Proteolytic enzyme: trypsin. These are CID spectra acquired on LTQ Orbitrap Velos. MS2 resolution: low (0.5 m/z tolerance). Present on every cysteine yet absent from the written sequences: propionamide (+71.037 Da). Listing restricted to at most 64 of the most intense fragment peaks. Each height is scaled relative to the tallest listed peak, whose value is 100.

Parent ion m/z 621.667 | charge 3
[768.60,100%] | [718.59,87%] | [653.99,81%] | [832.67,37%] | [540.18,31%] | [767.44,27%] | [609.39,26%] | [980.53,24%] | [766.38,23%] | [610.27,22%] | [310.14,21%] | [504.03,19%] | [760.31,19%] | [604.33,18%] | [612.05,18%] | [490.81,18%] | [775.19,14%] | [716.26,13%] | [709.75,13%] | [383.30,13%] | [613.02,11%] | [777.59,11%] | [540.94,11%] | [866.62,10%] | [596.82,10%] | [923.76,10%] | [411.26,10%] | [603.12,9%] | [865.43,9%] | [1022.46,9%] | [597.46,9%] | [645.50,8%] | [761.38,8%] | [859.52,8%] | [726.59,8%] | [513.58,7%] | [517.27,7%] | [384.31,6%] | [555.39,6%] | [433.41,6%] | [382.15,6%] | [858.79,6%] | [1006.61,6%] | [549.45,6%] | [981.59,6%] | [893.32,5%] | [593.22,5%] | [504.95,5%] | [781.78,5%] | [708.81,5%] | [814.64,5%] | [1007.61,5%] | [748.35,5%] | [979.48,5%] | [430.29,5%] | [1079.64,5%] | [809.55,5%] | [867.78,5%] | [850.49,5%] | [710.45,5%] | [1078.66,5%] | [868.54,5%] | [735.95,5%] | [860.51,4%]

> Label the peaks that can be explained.
310.14 = y2; 767.44 = y6; 866.62 = y7; 980.53 = y8; 490.81 = y8^2+; 1079.64 = y9; 596.82 = y10^2+; 653.99 = y11^2+; 718.59 = y12^2+; 775.19 = y13^2+; 832.67 = y14^2+; 777.59 = b14^2+; 411.26 = b4-NH3; 865.43 = b8-H2O; 979.48 = b9-H2O; 768.60 = b14-H2O^2+; 867.78 = y7 M+1; 981.59 = y8 M+1

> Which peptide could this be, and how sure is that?
QADLENLVNVSIKEYK
Confidence in the match: 0.99
Alternatives: nothing close

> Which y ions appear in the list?
y2, y6, y7, y8, y9, y10, y11, y12, y13 and y14.

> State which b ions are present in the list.
b14.